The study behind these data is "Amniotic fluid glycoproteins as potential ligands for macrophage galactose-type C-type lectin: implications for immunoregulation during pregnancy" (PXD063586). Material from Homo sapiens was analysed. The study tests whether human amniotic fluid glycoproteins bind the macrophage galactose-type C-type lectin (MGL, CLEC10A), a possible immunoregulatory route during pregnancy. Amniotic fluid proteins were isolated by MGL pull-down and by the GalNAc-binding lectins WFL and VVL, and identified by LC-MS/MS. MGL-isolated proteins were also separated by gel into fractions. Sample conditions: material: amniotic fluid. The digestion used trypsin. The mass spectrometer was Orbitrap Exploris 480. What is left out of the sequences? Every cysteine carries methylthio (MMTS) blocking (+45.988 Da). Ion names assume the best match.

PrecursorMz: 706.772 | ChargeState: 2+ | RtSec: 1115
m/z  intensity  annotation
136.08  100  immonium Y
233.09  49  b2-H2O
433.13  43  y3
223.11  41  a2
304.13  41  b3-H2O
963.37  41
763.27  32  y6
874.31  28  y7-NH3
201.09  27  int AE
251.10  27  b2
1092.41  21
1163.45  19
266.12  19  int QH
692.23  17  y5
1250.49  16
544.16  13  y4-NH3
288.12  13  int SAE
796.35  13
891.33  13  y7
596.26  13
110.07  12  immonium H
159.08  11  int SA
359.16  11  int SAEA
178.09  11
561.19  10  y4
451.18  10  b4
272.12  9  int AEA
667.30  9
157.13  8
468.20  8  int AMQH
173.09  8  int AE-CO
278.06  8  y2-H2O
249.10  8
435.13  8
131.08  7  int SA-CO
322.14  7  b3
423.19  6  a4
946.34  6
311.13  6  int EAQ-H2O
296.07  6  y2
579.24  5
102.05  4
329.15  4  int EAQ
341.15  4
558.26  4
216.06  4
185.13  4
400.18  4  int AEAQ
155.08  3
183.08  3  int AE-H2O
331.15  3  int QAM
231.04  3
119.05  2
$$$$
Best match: YSAEAQAMQHQC (confident)
Modifications: only the fixed ones; Bond coverage: 9 of 11; Species: Homo sapiens; Peptide ends: one end was not made by the enzyme